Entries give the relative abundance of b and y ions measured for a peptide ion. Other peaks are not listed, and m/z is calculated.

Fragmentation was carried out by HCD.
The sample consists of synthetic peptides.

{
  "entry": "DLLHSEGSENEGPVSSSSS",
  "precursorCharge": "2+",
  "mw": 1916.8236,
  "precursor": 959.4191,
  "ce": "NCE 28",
  "data": [[106.0499,3,"y1"],[193.0819,37,"y2"],[229.1183,7,"b2"],[280.1139,30,"y3"],[342.2024,2,"b3"],[367.1460,22,"y4"],[454.1780,74,"y5"],[479.2613,27,"b4"],[541.7411,3,"b10++"],[553.2464,3,"y6"],[566.2933,17,"b5"],[634.7731,25,"b12++"],[650.2991,57,"y7"],[683.2995,36,"b13++"],[695.3359,27,"b6"],[707.3206,55,"y8"],[732.8337,34,"b14++"],[752.3574,17,"b7"],[776.3497,30,"b15++"],[819.8657,5,"b16++"],[836.3632,13,"y9"],[839.3893,17,"b8"],[845.3635,8,"y17++"],[863.3818,3,"b17++"],[906.8978,1,"b18++"],[950.4061,27,"y10"],[968.4319,33,"b9"],[1079.4487,2,"y11"],[1082.4749,35,"b10"],[1166.4807,2,"y12"],[1211.5175,100,"b11"],[1223.5022,3,"y13"],[1268.5389,73,"b12"],[1365.5917,2,"b13"],[1464.6602,10,"b14"]]
}

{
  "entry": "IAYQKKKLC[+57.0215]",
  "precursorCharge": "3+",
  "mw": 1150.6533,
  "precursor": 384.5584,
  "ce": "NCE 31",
  "data": [[179.0485,98,"y1"],[185.1284,8,"b2"],[292.1326,42,"y2"],[402.7416,11,"y6++"],[420.2275,49,"y3"],[430.7713,8,"b7++"],[484.2733,49,"y7++"],[519.7919,100,"y8++"],[548.3225,55,"y4"],[676.4174,66,"y5"],[804.4760,24,"y6"],[860.5353,8,"b7"]]
}

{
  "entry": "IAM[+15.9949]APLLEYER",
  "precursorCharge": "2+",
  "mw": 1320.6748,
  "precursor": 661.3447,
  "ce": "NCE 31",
  "data": [[175.1190,5,"y1"],[185.1284,10,"b2"],[304.1616,2,"y2"],[332.1638,24,"b3"],[403.2010,6,"b4"],[460.2478,15,"y7++"],[467.2249,7,"y3"],[495.7664,3,"y8++"],[500.2537,1,"b5"],[569.2841,2,"y9++"],[596.2675,8,"y4"],[604.8026,1,"y10++"],[613.3378,1,"b6"],[709.3515,11,"y5"],[822.4356,6,"y6"],[919.4883,100,"y7"],[990.5255,36,"y8"],[1137.5609,9,"y9"],[1208.5980,4,"y10"]]
}

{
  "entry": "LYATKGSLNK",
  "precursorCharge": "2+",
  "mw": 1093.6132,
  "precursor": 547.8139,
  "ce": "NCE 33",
  "data": [[147.1128,32,"y1"],[261.1557,10,"y2"],[277.1547,32,"b2"],[348.1918,5,"b3"],[409.7402,20,"y8++"],[461.2718,5,"y4"],[491.2718,100,"y9++"],[518.2933,29,"y5"],[646.3882,17,"y6"],[721.3879,5,"b7"],[747.4359,29,"y7"],[818.4730,83,"y8"],[948.5149,5,"b9"],[981.5364,63,"y9"]]
}

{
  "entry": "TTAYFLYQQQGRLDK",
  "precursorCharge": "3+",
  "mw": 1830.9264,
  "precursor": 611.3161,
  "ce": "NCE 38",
  "data": [[147.1128,57,"y1"],[203.1026,60,"b2"],[262.1397,23,"y2"],[274.1397,13,"b3"],[375.2238,11,"y3"],[422.7354,4,"y7++"],[437.2031,4,"b4"],[486.7647,11,"y8++"],[531.3250,9,"y4"],[568.2964,42,"y9++"],[588.3464,55,"y5"],[624.8384,25,"y10++"],[698.3726,40,"y11++"],[716.4050,58,"y6"],[779.9042,8,"y12++"],[815.4229,4,"y13++"],[844.4636,91,"y7"],[972.5221,72,"y8"],[1135.5854,100,"y9"],[1248.6696,43,"y10"],[1395.7379,17,"y11"]]
}

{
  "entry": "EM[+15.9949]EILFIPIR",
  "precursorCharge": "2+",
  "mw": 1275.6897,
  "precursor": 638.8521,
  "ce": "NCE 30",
  "data": [[175.1190,11,"y1"],[277.0853,15,"b2"],[385.2558,62,"y3"],[406.1279,19,"b3"],[498.3398,30,"y4"],[519.2119,6,"b4"],[632.2960,7,"b5"],[645.4083,81,"y5"],[758.4923,100,"y6"],[871.5764,25,"y7"],[1000.6190,43,"y8"]]
}

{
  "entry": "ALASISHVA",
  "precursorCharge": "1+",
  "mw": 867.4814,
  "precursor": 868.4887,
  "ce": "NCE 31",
  "data": [[185.1284,15,"b2"],[256.1656,14,"b3"],[326.1823,68,"y3"],[343.1976,29,"b4"],[413.2143,64,"y4"],[456.2816,6,"b5"],[526.2984,6,"y5"],[543.3137,13,"b6"],[613.3304,16,"y6"],[680.3726,100,"b7"],[684.3675,11,"y7"],[779.4410,90,"b8"]]
}

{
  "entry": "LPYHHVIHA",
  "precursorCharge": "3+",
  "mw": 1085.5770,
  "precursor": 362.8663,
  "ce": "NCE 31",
  "data": [[211.1441,2,"b2"],[227.1139,100,"y2"],[288.6663,17,"y5++"],[340.1979,32,"y3"],[357.1957,52,"y6++"],[374.2005,21,"b6++"],[438.7274,25,"y7++"],[439.2664,16,"y4"],[511.2664,2,"b4"],[576.3253,52,"y5"],[648.3253,2,"b5"],[713.3842,24,"y6"],[747.3937,27,"b6"],[876.4475,6,"y7"]]
}

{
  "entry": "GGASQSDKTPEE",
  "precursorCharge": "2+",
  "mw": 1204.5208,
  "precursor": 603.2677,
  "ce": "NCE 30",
  "data": [[115.0502,5,"b2"],[148.0604,32,"y1"],[186.0873,19,"b3"],[273.1194,25,"b4"],[374.1558,100,"y3"],[401.1779,12,"b5"],[475.2035,17,"y4"],[718.3254,21,"y6"],[805.3574,54,"y7"],[832.3795,51,"b9"],[933.4160,18,"y8"],[1058.4749,11,"b11"]]
}